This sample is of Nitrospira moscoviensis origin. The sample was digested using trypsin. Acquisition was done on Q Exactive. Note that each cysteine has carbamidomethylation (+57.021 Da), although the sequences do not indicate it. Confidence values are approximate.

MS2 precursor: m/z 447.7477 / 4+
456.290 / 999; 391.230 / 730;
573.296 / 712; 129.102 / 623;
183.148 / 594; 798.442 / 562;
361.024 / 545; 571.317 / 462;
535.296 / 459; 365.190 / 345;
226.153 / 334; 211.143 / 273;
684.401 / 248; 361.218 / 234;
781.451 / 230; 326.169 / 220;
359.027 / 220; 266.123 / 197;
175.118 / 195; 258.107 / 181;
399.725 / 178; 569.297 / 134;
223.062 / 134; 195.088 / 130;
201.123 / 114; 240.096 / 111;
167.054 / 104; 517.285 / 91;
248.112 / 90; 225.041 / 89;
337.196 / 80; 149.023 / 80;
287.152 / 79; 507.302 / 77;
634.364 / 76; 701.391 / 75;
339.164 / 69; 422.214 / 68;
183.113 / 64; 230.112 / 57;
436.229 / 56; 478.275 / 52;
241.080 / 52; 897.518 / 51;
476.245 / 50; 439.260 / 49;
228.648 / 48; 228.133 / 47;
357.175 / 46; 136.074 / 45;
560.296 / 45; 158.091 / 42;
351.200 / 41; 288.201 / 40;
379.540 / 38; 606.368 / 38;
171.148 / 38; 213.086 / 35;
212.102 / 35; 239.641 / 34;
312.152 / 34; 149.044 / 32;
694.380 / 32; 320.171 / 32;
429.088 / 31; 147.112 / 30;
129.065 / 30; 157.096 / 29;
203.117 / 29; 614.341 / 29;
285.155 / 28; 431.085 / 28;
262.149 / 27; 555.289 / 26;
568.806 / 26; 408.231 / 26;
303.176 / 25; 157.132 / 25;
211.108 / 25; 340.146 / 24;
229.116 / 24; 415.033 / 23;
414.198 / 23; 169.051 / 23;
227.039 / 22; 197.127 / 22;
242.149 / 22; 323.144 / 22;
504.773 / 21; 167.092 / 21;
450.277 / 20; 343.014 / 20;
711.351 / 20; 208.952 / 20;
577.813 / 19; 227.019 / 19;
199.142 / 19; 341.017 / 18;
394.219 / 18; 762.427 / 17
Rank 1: HGAVLGVQEVPKPDVSR (confidence 99%)
Modified residues: none; Calculated monoisotopic mass: 1786.9690 Da; Share of listed intensity explained: 39%; Bonds covered: 15 of 16; Species: Nitrospira moscoviensis; Residues the ladder does not order: H1-G2
Annotation: 158.091 is y1-NH3; 167.092 is a2; 175.118 is y1; 195.088 is b2; 228.133 is internal GAV; 230.112 is y4-NH3 2+; 239.641 is b5 2+; 248.112 is b3-H2O; 262.149 is y2; 266.123 is b3; 285.155 is internal GVQ; 287.152 is y5 2+; 312.152 is internal PDV; 326.169 is internal EVP; 337.196 is a4; 339.164 is internal VQE-H2O; 351.200 is y6 2+; 357.175 is internal VQE; 361.218 is y3; 365.190 is b4; 399.725 is y7 2+; 414.198 is internal GVQE; 450.277 is a5; 476.245 is y4; 478.275 is b5; 504.773 is y9-H2O 2+; 507.302 is a6; 517.285 is b6-H2O; 535.296 is b6; 555.289 is y5-H2O; 568.806 is y10-H2O 2+; 569.297 is y10-NH3 2+; 573.296 is y5; 577.813 is y10 2+; 606.368 is a7; 634.364 is b7; 701.391 is y6; 762.427 is b8; 798.442 is y7; 897.518 is y8
Looks chimeric with: IPIDPAIR, charge 2, m/z 447.77; its peaks: 211.143 is b2; 288.201 is y2; 456.290 is y4; 571.317 is y5; 684.401 is y6; 781.451 is y7